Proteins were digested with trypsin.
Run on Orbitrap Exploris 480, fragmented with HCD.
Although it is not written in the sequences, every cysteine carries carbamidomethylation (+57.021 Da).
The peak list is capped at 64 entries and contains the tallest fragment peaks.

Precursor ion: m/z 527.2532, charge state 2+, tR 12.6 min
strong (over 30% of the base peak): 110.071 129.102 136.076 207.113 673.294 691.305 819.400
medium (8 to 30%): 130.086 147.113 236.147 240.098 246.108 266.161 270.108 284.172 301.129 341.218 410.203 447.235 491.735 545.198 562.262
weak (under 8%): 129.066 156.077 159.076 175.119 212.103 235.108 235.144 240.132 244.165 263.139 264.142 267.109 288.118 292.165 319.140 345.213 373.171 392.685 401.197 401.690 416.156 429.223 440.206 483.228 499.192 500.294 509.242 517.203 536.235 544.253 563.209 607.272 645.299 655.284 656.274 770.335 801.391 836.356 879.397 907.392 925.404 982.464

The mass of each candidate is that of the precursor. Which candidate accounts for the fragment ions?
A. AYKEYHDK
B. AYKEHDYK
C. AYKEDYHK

Answer: C
Matched fragment ions of the b and y series: 9 for A, 9 for B and 13 for C.

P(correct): 0.99
Peaks accounted for:
y1-H2O 129.102
imm(Y) 136.076
a2 207.113
y5 691.305
y6 819.400
imm(H) 110.071
y5-H2O 673.294
y1 147.113
y2 284.172
y3 447.235
y6^2+ 410.203
y1-NH3 130.086
int(YH) 301.129
y4 562.262
y7^2+ 491.735
y2-H2O 266.161
int(EDYH) 545.198
y6-H2O 801.391
int(YK) 292.165
y6-NH3^2+ 401.690
int(YKED) 536.235
y6-H2O^2+ 401.197
b5 607.272
b2 235.108
b7 907.392
int(DYH) 416.156
b6 770.335
a7 879.397
y7 982.464
int(KED) 373.171
y3-H2O 429.223
y4-H2O 544.253